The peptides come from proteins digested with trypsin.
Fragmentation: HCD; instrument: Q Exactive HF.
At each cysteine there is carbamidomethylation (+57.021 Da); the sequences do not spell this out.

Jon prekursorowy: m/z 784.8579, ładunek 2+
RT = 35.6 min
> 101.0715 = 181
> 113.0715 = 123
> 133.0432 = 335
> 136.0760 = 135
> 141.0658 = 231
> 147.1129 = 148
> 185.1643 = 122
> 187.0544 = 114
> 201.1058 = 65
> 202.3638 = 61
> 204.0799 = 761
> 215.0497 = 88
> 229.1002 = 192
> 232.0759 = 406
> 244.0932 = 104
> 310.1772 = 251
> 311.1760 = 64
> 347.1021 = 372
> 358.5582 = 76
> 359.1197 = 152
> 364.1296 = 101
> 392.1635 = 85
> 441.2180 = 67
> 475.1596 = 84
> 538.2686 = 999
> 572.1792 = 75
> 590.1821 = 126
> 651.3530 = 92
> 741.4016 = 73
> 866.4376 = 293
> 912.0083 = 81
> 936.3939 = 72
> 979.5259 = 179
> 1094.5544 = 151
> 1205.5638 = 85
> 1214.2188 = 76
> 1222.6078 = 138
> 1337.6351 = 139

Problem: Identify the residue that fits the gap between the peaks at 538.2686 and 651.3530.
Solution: A gap of 113.0844 fits leucine or isoleucine (L/I), residue mass 113.0841.

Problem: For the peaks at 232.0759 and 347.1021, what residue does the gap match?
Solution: Observed 115.0262, residue mass 115.0269, matched to aspartate (D).

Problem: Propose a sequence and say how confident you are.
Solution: CADQDITNLPMYK (99%)

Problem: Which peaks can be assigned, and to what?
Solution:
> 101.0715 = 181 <imm. Q>
> 113.0715 = 123 <n/a>
> 133.0432 = 335 <a1>
> 136.0760 = 135 <imm. Y>
> 141.0658 = 231 <n/a>
> 147.1129 = 148 <y1>
> 185.1643 = 122 <n/a>
> 187.0544 = 114 <n/a>
> 201.1058 = 65 <int(PM-CO)>
> 202.3638 = 61 <n/a>
> 204.0799 = 761 <a2>
> 215.0497 = 88 <n/a>
> 229.1002 = 192 <int(PM)>
> 232.0759 = 406 <b2>
> 244.0932 = 104 <int(DQ)>
> 310.1772 = 251 <y2>
> 311.1760 = 64 <n/a>
> 347.1021 = 372 <b3>
> 358.5582 = 76 <n/a>
> 359.1197 = 152 <int(DQD)>
> 364.1296 = 101 <n/a>
> 392.1635 = 85 <int(PMY)>
> 441.2180 = 67 <y3>
> 475.1596 = 84 <b4>
> 538.2686 = 999 <y4>
> 572.1792 = 75 <b5-H2O>
> 590.1821 = 126 <b5>
> 651.3530 = 92 <y5>
> 741.4016 = 73 <n/a>
> 866.4376 = 293 <y7>
> 912.0083 = 81 <n/a>
> 936.3939 = 72 <n/a>
> 979.5259 = 179 <y8>
> 1094.5544 = 151 <y9>
> 1205.5638 = 85 <n/a>
> 1214.2188 = 76 <n/a>
> 1222.6078 = 138 <y10>
> 1337.6351 = 139 <y11>

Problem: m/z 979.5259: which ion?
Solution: At m/z 979.5259 the ion is y8, which denotes the last 8 residues (ITNLPMYK), charge 1+.

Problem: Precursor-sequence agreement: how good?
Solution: Taking 784.8578 as the calculated m/z, the error equals +0.1 ppm.

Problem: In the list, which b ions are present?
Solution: b2, b3, b4 and b5.